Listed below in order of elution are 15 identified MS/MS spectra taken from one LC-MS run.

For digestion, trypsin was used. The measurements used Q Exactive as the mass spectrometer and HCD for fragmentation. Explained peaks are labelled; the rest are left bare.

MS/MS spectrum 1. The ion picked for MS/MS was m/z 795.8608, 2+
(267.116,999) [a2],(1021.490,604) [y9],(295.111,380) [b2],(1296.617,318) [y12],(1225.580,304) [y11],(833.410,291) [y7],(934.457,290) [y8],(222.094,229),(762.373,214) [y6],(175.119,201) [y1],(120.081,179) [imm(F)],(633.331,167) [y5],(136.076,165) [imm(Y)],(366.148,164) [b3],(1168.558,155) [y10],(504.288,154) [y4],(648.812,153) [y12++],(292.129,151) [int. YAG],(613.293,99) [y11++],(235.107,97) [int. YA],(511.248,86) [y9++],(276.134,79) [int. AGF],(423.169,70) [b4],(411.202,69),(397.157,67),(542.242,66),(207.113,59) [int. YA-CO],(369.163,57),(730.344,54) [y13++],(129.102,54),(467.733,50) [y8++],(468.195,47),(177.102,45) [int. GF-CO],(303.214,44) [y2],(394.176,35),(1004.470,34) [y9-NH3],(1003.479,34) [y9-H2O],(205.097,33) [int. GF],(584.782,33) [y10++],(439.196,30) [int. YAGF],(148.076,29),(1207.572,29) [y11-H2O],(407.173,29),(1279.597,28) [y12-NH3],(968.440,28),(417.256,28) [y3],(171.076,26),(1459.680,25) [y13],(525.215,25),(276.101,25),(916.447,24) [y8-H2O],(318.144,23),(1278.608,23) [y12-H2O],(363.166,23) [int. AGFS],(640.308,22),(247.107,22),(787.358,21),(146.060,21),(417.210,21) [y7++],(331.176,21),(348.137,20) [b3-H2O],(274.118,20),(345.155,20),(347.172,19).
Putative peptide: MYAGFSTAEESNKR - 90%

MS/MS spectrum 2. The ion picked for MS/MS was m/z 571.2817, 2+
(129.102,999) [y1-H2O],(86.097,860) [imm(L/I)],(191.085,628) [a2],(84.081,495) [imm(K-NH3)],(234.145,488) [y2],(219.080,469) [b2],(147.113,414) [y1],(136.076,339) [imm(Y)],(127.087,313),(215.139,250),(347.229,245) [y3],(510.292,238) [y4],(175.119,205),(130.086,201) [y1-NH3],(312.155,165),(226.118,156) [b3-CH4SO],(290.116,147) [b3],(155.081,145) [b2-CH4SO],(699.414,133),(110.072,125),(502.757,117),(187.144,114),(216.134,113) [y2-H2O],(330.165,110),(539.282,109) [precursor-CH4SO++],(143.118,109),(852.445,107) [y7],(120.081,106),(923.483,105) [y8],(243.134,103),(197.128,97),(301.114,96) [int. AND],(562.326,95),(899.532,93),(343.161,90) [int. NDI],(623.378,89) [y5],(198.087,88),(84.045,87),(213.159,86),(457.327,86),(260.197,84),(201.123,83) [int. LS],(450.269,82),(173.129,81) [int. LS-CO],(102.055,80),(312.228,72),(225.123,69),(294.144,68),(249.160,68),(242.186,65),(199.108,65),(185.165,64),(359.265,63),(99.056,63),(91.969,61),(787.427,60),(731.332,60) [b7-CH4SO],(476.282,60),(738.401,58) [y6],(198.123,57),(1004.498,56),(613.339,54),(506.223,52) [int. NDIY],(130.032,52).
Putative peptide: M[+15.9949]AANDIYLSK - 99%

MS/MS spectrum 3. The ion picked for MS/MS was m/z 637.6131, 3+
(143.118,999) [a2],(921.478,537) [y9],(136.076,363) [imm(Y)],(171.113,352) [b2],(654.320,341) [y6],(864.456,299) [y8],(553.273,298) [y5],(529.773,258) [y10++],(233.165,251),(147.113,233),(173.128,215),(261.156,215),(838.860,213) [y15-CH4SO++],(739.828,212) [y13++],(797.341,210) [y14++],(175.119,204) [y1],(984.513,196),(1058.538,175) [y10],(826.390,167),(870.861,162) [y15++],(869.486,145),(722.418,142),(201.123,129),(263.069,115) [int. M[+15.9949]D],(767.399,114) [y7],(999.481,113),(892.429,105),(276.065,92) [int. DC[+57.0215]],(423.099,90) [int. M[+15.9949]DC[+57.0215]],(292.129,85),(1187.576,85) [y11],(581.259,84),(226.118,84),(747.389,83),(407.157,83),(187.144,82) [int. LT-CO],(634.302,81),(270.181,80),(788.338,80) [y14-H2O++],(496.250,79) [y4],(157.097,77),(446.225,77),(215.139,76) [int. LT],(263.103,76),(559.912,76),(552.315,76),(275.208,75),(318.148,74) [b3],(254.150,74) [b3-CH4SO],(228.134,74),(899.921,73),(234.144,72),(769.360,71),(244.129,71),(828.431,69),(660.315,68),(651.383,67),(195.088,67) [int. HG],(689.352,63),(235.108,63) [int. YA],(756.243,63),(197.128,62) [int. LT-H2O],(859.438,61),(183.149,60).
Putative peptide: GIM[+15.9949]DC[+57.0215]MEHGPLTGSYAR - 99%

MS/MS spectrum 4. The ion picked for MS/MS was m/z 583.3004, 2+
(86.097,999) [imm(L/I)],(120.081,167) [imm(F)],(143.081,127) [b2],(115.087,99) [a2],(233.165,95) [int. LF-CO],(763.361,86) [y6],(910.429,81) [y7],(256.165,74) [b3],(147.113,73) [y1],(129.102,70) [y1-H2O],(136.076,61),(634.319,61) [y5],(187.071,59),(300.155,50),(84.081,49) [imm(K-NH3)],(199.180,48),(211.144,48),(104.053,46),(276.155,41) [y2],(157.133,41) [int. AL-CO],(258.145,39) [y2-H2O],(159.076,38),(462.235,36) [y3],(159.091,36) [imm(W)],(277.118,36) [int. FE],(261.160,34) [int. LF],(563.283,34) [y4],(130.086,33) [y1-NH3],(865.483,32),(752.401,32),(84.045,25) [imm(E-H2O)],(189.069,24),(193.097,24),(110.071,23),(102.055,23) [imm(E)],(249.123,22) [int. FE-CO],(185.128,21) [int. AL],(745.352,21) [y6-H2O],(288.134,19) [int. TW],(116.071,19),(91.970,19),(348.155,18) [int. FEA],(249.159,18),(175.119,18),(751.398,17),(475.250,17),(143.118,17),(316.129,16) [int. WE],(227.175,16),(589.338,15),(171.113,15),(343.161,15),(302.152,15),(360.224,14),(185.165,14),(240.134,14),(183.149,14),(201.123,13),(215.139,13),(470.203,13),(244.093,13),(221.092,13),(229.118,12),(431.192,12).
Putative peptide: AALFEATWEK - 99%

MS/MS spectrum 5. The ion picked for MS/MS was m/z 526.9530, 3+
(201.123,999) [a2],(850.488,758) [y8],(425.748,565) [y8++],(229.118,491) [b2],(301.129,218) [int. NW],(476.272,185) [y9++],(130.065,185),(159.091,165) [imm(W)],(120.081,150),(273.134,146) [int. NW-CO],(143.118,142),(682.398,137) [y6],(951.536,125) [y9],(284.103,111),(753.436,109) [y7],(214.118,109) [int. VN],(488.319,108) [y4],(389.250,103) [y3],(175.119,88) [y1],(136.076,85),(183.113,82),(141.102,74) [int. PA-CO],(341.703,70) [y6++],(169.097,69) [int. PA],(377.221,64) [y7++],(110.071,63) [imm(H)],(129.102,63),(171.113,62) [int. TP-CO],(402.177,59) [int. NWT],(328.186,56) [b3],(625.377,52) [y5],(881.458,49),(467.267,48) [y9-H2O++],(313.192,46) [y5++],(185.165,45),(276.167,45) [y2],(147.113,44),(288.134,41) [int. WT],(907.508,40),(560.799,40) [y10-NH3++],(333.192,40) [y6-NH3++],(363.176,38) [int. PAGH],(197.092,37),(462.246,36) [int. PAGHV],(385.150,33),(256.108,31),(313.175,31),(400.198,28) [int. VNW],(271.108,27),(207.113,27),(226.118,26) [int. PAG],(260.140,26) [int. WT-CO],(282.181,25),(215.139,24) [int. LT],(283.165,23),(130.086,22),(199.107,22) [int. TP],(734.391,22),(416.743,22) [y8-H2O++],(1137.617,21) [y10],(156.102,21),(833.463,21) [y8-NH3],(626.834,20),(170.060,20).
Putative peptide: DLVNWTPAGHVLTR - 99%

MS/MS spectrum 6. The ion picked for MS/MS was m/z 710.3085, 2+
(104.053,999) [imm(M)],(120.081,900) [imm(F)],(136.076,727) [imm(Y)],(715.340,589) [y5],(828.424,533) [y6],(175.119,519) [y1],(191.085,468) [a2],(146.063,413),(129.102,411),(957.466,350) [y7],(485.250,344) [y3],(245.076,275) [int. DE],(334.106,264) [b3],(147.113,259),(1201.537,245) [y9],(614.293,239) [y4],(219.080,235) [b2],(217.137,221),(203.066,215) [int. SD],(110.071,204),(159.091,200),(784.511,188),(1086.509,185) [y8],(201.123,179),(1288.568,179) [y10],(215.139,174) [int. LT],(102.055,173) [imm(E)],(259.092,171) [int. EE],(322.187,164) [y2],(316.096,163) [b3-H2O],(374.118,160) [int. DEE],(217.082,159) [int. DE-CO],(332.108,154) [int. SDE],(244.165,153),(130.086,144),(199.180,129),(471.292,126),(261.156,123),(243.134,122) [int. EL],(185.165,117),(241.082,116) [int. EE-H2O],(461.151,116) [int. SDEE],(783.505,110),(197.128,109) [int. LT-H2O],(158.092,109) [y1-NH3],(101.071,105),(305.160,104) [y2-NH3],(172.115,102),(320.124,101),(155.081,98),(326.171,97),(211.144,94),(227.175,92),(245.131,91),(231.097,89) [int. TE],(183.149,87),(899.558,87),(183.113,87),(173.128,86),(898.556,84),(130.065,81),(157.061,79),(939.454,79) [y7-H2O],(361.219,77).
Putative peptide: MSDEELTEYFR - 99%

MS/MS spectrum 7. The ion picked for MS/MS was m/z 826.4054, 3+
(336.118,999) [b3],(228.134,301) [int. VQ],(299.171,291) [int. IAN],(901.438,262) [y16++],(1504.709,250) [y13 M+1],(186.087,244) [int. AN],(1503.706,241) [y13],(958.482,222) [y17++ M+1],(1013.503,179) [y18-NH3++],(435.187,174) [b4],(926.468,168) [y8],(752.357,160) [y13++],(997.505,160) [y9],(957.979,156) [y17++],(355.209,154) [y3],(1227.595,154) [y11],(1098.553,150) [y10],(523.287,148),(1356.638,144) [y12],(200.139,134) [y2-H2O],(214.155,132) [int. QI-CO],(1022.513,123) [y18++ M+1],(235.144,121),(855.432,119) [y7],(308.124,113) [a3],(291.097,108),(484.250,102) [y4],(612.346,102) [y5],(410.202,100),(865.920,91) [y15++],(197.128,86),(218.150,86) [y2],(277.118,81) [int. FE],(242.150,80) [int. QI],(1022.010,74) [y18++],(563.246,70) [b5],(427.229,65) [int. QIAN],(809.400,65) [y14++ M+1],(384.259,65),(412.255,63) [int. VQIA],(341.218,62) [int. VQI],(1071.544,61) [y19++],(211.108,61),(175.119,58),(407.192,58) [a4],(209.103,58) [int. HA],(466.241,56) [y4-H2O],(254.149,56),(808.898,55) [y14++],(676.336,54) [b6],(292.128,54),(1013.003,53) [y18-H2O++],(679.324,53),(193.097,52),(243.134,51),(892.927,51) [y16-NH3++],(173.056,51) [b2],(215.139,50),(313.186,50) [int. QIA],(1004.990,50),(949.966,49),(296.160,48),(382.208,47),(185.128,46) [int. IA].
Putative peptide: DGYVQIANIFEETAANEKEHAK - 99%

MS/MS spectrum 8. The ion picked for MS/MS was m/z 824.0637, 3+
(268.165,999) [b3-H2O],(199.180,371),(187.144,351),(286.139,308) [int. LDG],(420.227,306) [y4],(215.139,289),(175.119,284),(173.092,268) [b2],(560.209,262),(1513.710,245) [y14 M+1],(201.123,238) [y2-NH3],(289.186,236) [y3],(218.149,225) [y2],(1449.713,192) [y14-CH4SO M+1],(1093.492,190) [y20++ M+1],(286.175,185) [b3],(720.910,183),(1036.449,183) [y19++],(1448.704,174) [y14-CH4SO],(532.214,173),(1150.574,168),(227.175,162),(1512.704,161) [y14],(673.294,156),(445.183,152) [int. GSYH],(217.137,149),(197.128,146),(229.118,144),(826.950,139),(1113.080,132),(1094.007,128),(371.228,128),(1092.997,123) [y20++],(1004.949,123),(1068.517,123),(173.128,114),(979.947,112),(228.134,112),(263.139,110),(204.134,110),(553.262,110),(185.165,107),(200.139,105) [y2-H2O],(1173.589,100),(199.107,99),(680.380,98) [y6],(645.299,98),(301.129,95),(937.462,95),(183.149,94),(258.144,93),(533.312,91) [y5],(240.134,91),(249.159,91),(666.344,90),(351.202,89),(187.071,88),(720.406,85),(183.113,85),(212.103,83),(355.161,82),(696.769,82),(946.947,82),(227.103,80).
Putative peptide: ATLLDGSYHPVDSSEM[+15.9949]AFIMAAK - 90%

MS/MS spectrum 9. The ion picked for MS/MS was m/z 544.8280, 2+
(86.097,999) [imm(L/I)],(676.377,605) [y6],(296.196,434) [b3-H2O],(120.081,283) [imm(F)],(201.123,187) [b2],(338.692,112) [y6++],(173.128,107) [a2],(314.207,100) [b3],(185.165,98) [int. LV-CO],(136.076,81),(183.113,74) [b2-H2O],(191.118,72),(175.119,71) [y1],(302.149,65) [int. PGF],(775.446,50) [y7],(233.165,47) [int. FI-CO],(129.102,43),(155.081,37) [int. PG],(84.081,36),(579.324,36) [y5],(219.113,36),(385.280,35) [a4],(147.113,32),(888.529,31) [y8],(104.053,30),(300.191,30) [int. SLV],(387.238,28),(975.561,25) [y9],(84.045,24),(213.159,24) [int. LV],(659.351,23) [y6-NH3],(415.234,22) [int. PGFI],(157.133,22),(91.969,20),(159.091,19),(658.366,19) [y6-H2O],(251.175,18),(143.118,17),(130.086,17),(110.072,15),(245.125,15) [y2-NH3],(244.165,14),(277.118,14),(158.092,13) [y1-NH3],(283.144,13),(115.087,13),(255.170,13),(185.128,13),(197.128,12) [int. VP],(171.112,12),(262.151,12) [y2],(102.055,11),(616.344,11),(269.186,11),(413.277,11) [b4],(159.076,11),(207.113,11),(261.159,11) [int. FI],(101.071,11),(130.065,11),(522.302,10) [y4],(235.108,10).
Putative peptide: ISLVPGFISR - 99%

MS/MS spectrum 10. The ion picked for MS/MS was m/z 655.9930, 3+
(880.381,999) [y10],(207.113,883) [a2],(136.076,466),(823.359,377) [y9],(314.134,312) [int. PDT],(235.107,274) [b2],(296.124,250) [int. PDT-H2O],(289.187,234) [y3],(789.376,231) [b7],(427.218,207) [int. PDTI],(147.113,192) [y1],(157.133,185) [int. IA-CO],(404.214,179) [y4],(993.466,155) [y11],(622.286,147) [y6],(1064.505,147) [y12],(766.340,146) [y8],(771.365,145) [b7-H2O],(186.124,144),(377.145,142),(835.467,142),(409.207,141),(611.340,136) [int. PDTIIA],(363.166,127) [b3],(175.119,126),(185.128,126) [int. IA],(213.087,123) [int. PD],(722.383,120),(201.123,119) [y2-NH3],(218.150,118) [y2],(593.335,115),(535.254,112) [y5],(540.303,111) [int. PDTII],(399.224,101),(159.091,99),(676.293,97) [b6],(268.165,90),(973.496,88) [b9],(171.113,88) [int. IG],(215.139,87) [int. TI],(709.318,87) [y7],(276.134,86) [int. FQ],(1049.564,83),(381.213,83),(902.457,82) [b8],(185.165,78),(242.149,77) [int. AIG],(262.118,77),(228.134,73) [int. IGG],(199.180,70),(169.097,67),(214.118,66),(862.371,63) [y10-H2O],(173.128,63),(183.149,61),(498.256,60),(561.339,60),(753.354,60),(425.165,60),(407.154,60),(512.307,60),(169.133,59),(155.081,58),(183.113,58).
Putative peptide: SFQPDTIIAIGGGSSMDAAK - 99%

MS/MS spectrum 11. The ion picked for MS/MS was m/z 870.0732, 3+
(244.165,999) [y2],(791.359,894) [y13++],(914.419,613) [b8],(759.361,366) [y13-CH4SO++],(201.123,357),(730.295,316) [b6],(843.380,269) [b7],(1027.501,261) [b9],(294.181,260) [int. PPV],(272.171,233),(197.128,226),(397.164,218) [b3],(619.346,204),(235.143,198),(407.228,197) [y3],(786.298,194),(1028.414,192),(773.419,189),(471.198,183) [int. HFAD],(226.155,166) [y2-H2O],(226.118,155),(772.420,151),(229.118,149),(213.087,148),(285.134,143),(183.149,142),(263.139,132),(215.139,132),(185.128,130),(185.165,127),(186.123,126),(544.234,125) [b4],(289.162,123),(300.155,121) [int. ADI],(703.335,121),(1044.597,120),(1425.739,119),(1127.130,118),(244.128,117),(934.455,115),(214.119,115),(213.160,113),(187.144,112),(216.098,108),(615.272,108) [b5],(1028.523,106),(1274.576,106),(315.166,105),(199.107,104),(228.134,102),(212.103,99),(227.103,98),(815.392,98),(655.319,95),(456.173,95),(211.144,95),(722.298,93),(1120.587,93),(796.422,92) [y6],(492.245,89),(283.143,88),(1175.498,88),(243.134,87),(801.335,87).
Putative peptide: MQHFADIALPPVM[+15.9949]DDDIEFYPK - 90%

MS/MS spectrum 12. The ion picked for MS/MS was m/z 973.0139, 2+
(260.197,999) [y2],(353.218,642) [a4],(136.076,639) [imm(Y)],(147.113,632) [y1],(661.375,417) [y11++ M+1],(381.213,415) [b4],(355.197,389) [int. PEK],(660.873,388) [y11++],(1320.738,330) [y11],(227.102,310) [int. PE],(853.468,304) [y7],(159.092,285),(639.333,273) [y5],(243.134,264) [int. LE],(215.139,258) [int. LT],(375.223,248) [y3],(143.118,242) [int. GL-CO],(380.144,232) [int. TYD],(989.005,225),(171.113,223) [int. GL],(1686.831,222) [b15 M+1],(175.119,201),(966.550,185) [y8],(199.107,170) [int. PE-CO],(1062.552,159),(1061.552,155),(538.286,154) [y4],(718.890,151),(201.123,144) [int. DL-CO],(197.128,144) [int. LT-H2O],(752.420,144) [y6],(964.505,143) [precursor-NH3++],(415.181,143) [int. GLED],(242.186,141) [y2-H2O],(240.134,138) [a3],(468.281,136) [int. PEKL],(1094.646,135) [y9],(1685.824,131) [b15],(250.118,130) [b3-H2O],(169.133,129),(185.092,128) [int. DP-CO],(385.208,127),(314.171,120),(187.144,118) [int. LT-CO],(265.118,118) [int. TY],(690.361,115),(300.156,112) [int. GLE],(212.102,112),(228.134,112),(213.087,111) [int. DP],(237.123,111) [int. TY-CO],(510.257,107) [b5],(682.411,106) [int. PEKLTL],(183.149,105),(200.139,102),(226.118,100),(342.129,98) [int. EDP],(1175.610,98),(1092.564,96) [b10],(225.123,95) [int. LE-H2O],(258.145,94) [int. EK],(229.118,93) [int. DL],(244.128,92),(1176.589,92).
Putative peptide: [-17.0265]-QVGLEDPEKLTLTYDLK - 99%

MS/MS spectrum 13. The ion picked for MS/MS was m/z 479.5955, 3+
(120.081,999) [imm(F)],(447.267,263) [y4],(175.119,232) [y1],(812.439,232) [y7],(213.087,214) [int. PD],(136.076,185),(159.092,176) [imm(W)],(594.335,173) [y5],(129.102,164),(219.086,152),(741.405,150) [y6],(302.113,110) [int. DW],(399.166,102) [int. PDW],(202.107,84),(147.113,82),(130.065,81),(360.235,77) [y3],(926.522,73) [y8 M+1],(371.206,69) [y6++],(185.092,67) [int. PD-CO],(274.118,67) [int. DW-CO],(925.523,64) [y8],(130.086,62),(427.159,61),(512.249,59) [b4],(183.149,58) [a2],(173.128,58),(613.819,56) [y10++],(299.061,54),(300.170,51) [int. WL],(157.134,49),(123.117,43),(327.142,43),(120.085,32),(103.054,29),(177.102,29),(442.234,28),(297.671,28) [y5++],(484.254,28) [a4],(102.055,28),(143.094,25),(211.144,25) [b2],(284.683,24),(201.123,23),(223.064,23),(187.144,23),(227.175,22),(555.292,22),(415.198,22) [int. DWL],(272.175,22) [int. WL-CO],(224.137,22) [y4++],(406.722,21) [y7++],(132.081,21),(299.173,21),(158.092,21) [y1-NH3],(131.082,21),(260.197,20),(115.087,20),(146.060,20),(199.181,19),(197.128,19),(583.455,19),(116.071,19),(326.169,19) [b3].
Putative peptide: LPDWLAFFSGKR - 99%

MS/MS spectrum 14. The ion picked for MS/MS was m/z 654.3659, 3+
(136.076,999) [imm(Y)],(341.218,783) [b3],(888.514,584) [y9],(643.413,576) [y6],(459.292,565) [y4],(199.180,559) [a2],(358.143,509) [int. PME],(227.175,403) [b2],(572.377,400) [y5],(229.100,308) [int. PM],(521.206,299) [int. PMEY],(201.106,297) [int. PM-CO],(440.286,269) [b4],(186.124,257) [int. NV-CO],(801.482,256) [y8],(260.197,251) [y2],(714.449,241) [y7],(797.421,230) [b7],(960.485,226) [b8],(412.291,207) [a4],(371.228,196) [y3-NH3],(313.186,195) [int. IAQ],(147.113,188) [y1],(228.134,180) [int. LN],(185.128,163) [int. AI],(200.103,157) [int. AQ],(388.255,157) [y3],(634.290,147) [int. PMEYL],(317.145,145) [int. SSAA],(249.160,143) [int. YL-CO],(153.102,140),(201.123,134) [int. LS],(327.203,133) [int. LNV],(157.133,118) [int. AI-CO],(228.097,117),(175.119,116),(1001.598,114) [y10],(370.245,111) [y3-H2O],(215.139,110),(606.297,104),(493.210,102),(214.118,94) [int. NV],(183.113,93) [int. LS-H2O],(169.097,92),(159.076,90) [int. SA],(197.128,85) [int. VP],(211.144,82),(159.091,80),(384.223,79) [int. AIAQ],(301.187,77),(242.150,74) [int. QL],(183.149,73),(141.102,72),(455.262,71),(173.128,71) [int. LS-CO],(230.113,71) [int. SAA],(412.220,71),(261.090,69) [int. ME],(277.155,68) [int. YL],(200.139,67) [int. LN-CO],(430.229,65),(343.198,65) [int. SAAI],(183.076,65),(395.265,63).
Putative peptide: LLNVPMEYLSSAAIAQLK - 99%

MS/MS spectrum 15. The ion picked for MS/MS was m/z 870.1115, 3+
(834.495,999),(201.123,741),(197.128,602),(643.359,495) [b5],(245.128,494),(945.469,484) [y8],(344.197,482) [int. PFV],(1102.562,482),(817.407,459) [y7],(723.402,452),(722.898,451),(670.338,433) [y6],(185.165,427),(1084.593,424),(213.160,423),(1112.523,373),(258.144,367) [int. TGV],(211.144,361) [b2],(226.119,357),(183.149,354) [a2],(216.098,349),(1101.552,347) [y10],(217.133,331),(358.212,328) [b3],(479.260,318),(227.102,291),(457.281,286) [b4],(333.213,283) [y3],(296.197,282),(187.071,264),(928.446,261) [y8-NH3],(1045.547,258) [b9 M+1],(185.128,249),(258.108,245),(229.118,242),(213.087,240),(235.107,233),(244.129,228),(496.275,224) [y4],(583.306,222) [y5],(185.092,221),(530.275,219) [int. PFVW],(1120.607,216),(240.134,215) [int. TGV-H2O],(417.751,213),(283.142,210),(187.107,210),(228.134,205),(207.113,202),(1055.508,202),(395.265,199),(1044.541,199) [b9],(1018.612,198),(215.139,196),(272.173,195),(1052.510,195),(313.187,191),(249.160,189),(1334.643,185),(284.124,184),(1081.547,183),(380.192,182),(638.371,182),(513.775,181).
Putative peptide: IPFVWLSNSFTNTGVQFSSYSVK - 99%